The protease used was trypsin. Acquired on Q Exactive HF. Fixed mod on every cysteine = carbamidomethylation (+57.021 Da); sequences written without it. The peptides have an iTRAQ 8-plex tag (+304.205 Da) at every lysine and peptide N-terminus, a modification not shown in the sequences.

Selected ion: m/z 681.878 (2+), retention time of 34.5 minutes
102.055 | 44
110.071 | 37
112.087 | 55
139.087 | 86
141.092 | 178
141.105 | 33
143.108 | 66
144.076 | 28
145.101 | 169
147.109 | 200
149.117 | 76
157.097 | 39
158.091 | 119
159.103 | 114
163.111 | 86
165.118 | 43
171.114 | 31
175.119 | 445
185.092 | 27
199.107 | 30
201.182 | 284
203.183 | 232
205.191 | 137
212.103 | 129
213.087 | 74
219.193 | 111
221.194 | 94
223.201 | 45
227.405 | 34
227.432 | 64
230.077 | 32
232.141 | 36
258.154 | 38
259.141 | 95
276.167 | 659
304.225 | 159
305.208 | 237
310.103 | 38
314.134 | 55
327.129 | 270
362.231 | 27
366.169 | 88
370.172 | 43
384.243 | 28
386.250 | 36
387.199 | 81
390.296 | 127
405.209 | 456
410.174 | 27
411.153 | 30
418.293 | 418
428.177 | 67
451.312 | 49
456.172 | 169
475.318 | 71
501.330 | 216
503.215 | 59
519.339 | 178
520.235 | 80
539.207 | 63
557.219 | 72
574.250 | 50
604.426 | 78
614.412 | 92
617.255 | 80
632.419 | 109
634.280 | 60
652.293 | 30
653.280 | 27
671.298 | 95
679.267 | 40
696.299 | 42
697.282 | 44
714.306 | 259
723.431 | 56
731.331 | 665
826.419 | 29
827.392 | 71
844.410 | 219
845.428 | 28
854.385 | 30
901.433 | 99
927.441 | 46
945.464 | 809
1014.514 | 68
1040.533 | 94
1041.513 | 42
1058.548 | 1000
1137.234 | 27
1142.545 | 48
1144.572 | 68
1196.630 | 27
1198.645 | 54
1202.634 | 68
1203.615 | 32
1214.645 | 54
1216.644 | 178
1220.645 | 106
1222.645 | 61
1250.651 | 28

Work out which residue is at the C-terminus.
Arginine (R).

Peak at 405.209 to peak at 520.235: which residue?
The spacing of 115.026 matches aspartate (D), whose residue mass is 115.027.

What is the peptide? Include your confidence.
ITLPNDETR
Match probability: 99%

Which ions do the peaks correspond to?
[(102.06, "immonium E"), (112.09, "immonium R-17"), (158.09, "y1-17"), (175.12, "y1"), (212.10, "internal PN"), (230.08, "internal ND"), (258.15, "y2-18"), (259.14, "y2-17"), (276.17, "y2"), (327.13, "internal PND"), (366.17, "y6^2"), (387.20, "y3-18"), (405.21, "y3"), (418.29, "b1"), (456.17, "internal PNDE"), (501.33, "b2-18"), (519.34, "b2"), (520.24, "y4"), (557.22, "internal PNDET"), (614.41, "b3-18"), (617.26, "y5-17"), (634.28, "y5"), (714.31, "y6-17"), (731.33, "y6"), (827.39, "y7-17"), (844.41, "y7"), (945.46, "y8")]

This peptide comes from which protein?
Ubiquitin conjugation factor E4 (UBE4B, A0A8C2R529), residues 768 to 776.

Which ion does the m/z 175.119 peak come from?
Ion y1 is the peak at m/z 175.119: the last residue (R), charge 1+.